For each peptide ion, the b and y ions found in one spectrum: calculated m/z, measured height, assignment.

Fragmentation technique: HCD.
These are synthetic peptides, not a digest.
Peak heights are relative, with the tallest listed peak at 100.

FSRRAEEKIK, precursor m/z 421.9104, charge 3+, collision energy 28
m/z: 502.7672; Int: 100 [b8^2]
m/z: 559.3093; Int: 42 [b9^2]
m/z: 147.1128; Int: 23 [y1]
m/z: 438.7198; Int: 8 [b7^2]
m/z: 374.1985; Int: 6 [b6^2]
m/z: 260.1969; Int: 4 [y2]

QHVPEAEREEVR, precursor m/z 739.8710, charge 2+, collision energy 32
m/z: 274.1874; Int: 100 [y2]
m/z: 365.1932; Int: 77 [b3]
m/z: 1205.5546; Int: 56 [b10]
m/z: 1114.5487; Int: 54 [y9]
m/z: 266.1248; Int: 46 [b2]
m/z: 175.1190; Int: 39 [y1]
m/z: 557.7780; Int: 35 [y9^2]
m/z: 688.3737; Int: 15 [y5]
m/z: 607.3122; Int: 14 [y10^2]
m/z: 888.4534; Int: 9 [y7]

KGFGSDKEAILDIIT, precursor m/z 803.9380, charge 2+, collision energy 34
m/z: 631.3248; Int: 100 [b12^2]
m/z: 517.2693; Int: 39 [b10^2]
m/z: 573.8113; Int: 22 [b11^2]
m/z: 460.7273; Int: 22 [b9^2]
m/z: 687.8668; Int: 20 [b13^2]
m/z: 233.1496; Int: 20 [y2]
m/z: 1261.6423; Int: 17 [b12]
m/z: 1033.5312; Int: 16 [b10]
m/z: 592.2725; Int: 15 [b6]
m/z: 920.4472; Int: 15 [b9]
m/z: 1374.7263; Int: 8 [b13]
m/z: 720.3675; Int: 7 [b7]
m/z: 1146.6154; Int: 7 [b11]
m/z: 849.4101; Int: 7 [b8]
m/z: 333.1921; Int: 5 [b3]
m/z: 186.1237; Int: 5 [b2]
m/z: 425.2087; Int: 4 [b8^2]
m/z: 477.2456; Int: 4 [b5]
m/z: 390.2136; Int: 3 [b4]
m/z: 120.0655; Int: 2 [y1]
m/z: 744.4089; Int: 1 [b14^2]
m/z: 346.2336; Int: 1 [y3]
m/z: 360.6874; Int: 1 [b7^2]

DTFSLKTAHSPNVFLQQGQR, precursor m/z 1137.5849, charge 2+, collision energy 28
m/z: 1186.6327; Int: 100 [y10]
m/z: 1273.6648; Int: 90 [y11]
m/z: 1080.0714; Int: 89 [y19^2]
m/z: 1001.5051; Int: 73 [b9]
m/z: 1088.5371; Int: 66 [b10]
m/z: 855.9553; Int: 59 [y15^2]
m/z: 1410.7236; Int: 40 [y12]
m/z: 864.4462; Int: 37 [b8]
m/z: 793.4091; Int: 34 [b7]
m/z: 451.1823; Int: 27 [b4]
m/z: 956.0134; Int: 27 [y17^2]
m/z: 912.4974; Int: 26 [y16^2]
m/z: 876.4686; Int: 25 [y7]
m/z: 1089.5800; Int: 24 [y9]
m/z: 175.1190; Int: 20 [y1]
m/z: 616.3162; Int: 18 [y5]
m/z: 729.4002; Int: 16 [y6]
m/z: 1029.5476; Int: 14 [y18^2]
m/z: 564.2664; Int: 14 [b5]
m/z: 1582.8085; Int: 13 [y14]
m/z: 488.2576; Int: 13 [y4]
m/z: 360.1990; Int: 10 [y3]
m/z: 705.8655; Int: 9 [y12^2]
m/z: 791.9079; Int: 9 [y14^2]
m/z: 364.1503; Int: 6 [b3]
m/z: 975.5370; Int: 6 [y8]

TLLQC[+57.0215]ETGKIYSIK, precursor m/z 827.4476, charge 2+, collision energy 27
m/z: 720.3818; Int: 100 [y12^2]
m/z: 1198.6136; Int: 59 [y10]
m/z: 215.1390; Int: 52 [b2]
m/z: 663.8397; Int: 34 [y11^2]
m/z: 1326.6722; Int: 29 [y11]
m/z: 1038.5830; Int: 22 [y9]
m/z: 909.5404; Int: 20 [y8]
m/z: 328.2231; Int: 18 [b3]
m/z: 510.2922; Int: 18 [y4]
m/z: 147.1128; Int: 17 [y1]
m/z: 1439.7562; Int: 17 [y12]
m/z: 347.2289; Int: 17 [y3]
m/z: 808.4927; Int: 12 [y7]
m/z: 1144.6030; Int: 12 [b10]
m/z: 1307.6664; Int: 11 [b11]
m/z: 456.2816; Int: 10 [b4]
m/z: 599.8105; Int: 10 [y10^2]
m/z: 623.3763; Int: 10 [y5]
m/z: 776.9238; Int: 10 [y13^2]
m/z: 260.1969; Int: 8 [y2]
m/z: 1394.6985; Int: 7 [b12]
m/z: 616.3123; Int: 4 [b5]
m/z: 1507.7825; Int: 4 [b13]
m/z: 745.3549; Int: 4 [b6]
m/z: 1031.5190; Int: 4 [b9]
m/z: 751.4713; Int: 2 [y6]
m/z: 846.4026; Int: 2 [b7]
m/z: 572.8052; Int: 2 [b10^2]
m/z: 697.8528; Int: 2 [b12^2]
m/z: 903.4241; Int: 2 [b8]
m/z: 516.2631; Int: 1 [b9^2]

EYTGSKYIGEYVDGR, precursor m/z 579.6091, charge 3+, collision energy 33
m/z: 795.3632; Int: 100 [y7]
m/z: 232.1404; Int: 85 [y2]
m/z: 609.2991; Int: 72 [y5]
m/z: 446.2358; Int: 56 [y4]
m/z: 347.1674; Int: 56 [y3]
m/z: 908.4472; Int: 36 [y8]
m/z: 722.8570; Int: 34 [y13^2]
m/z: 1071.5105; Int: 27 [y9]
m/z: 738.3417; Int: 17 [y6]
m/z: 672.3331; Int: 14 [y12^2]
m/z: 293.1132; Int: 11 [b2]
m/z: 305.1532; Int: 8 [y5^2]
m/z: 600.3064; Int: 8 [y10^2]
m/z: 175.1190; Int: 6 [y1]
m/z: 643.8224; Int: 5 [y11^2]
m/z: 829.3727; Int: 4 [b7]
m/z: 223.6215; Int: 4 [y4^2]
m/z: 999.4782; Int: 3 [b9]
m/z: 804.3887; Int: 3 [y14^2]
m/z: 1128.5208; Int: 2 [b10]
m/z: 1199.6055; Int: 1 [y10]
m/z: 666.3093; Int: 1 [b6]
m/z: 394.1609; Int: 1 [b3]

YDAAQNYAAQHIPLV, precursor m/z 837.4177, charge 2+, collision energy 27
m/z: 328.2231; Int: 100 [y3]
m/z: 350.1347; Int: 56 [b3]
m/z: 1346.6124; Int: 40 [b12]
m/z: 279.0975; Int: 40 [b2]
m/z: 1125.6051; Int: 25 [y10]
m/z: 848.4988; Int: 21 [y8]
m/z: 1233.5283; Int: 20 [b11]
m/z: 421.1718; Int: 19 [b4]
m/z: 777.4617; Int: 15 [y7]
m/z: 617.2678; Int: 12 [b11^2]
m/z: 549.2303; Int: 12 [b5]
m/z: 1011.5622; Int: 12 [y9]
m/z: 1253.6637; Int: 10 [y11]
m/z: 826.3366; Int: 10 [b7]
m/z: 673.8098; Int: 9 [b12^2]
m/z: 441.3072; Int: 9 [y4]
m/z: 778.8782; Int: 9 [b14^2]
m/z: 231.1703; Int: 8 [y2]
m/z: 578.3661; Int: 8 [y5]
m/z: 663.2733; Int: 7 [b6]
m/z: 1324.7008; Int: 7 [y12]
m/z: 706.4246; Int: 5 [y6]
m/z: 897.3737; Int: 4 [b8]
m/z: 1096.4694; Int: 4 [b10]
m/z: 722.3362; Int: 3 [b13^2]
m/z: 1395.7379; Int: 3 [y13]
m/z: 627.3355; Int: 3 [y11^2]
m/z: 968.4108; Int: 2 [b9]
m/z: 698.3726; Int: 2 [y13^2]

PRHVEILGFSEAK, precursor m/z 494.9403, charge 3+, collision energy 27
m/z: 638.3144; Int: 100 [y6]
m/z: 366.7112; Int: 65 [b6^2]
m/z: 310.1692; Int: 61 [b5^2]
m/z: 619.3311; Int: 55 [b5]
m/z: 751.3985; Int: 44 [y7]
m/z: 732.4152; Int: 44 [b6]
m/z: 423.2532; Int: 22 [b7^2]
m/z: 391.2201; Int: 16 [b3]
m/z: 218.1499; Int: 15 [y2]
m/z: 864.4825; Int: 15 [y8]
m/z: 581.2930; Int: 14 [y5]
m/z: 434.2245; Int: 12 [y4]
m/z: 376.2029; Int: 10 [y7^2]
m/z: 451.7640; Int: 10 [b8^2]
m/z: 490.2885; Int: 9 [b4]
m/z: 147.1128; Int: 9 [y1]
m/z: 633.3355; Int: 7 [b11^2]
m/z: 245.6479; Int: 6 [b4^2]
m/z: 993.5251; Int: 6 [y9]
m/z: 902.5207; Int: 5 [b8]
m/z: 347.1925; Int: 3 [y3]
m/z: 254.1611; Int: 3 [b2]
m/z: 525.2982; Int: 3 [b9^2]
m/z: 845.4992; Int: 3 [b7]
m/z: 615.3299; Int: 2 [y11^2]
m/z: 291.1501; Int: 2 [y5^2]
m/z: 568.8142; Int: 2 [b10^2]
m/z: 196.1137; Int: 1 [b3^2]

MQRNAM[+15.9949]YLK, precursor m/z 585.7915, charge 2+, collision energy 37
m/z: 147.1128; Int: 100 [y1]
m/z: 748.3229; Int: 49 [b6]
m/z: 911.3862; Int: 46 [b7]
m/z: 260.1969; Int: 30 [y2]
m/z: 374.6651; Int: 30 [b6^2]
m/z: 601.2875; Int: 20 [b5]
m/z: 301.1474; Int: 12 [b5^2]